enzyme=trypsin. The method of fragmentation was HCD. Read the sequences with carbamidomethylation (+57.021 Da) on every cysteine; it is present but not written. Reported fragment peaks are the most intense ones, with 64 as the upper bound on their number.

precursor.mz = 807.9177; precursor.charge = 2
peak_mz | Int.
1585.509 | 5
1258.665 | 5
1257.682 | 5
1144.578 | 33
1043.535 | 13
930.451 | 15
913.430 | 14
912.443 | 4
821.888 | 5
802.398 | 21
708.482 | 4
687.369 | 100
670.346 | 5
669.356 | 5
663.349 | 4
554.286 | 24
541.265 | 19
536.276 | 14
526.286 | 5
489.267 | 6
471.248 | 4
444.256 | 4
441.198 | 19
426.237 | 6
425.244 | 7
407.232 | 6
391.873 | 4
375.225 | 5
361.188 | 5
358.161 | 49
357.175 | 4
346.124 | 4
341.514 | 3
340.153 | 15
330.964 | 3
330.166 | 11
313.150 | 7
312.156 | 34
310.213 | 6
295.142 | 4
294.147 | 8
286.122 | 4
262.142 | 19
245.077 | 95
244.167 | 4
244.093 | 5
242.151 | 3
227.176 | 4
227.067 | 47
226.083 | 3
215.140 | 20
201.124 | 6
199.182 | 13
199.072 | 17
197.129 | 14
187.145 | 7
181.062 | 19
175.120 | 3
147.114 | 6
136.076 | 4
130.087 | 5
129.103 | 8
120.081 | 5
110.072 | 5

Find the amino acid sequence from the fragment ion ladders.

The precursor ion (m/z 807.9177, charge 2+) has a neutral mass of 1613.821 Da.

The y ions, taken from the C-terminus, build up from water plus a proton (19.018):
y1 147.114: +128.096 = K
y2 262.142: +115.028 = D
y3 375.225: +113.083 = L/I
y4 489.267: +114.042 = N
y6 687.369: +198.102 = perhaps P + T (order unknown)
y7 802.398: +115.029 = D
y8 930.451: +128.053 = Q
y9 1043.535: +113.084 = L/I
y10 1144.578: +101.043 = T
From: last y ion; to: whole peptide (MH+); difference: 470.25 = a gap, not read here

b ladder as read from the N-terminus, with a proton (1.007) as the base:
b2 245.077: +244.070 = perhaps D + E, or M(+15.99) + P (order unknown)
b3 358.161: +113.084 = L/I
b4 471.248: +113.087 = L/I

Combined: [244.070]LLTLQD[198.102]NLDK. These steps give only the mass of each gap. I and L are not distinguished.

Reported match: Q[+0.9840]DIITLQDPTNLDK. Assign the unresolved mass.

Q[+0.9840]D weighs 244.070, for the gap of 244.070.
PT weighs 198.100, for the gap of 198.102.
Peptide mass: 1613.815 Da (calculated).

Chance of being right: 99%
What each peak is: [(687.369, "y6"), (245.077, "b2"), (358.161, "b3"), (227.067, "b2-H2O"), (1144.578, "y10"), (554.286, "b5-H2O"), (802.398, "y7"), (215.140, "internal IT"), (541.265, "internal PTNLD"), (262.142, "y2"), (930.451, "y8"), (340.153, "b3-H2O"), (197.129, "internal IT-H2O"), (913.430, "y8-NH3"), (1043.535, "y9"), (199.182, "internal II-CO"), (330.166, "a3"), (129.103, "y1-H2O"), (187.145, "internal IT-CO"), (313.150, "internal PTN"), (426.237, "internal PTNL"), (147.114, "y1"), (489.267, "y4"), (670.346, "y6-NH3"), (130.087, "y1-NH3"), (375.225, "y3"), (244.093, "internal QD"), (1257.682, "y11"), (669.356, "y6-H2O"), (912.443, "y8-H2O"), (357.175, "internal LQD"), (227.176, "internal II"), (295.142, "internal PTN-H2O"), (471.248, "b4"), (242.151, "internal LQ")]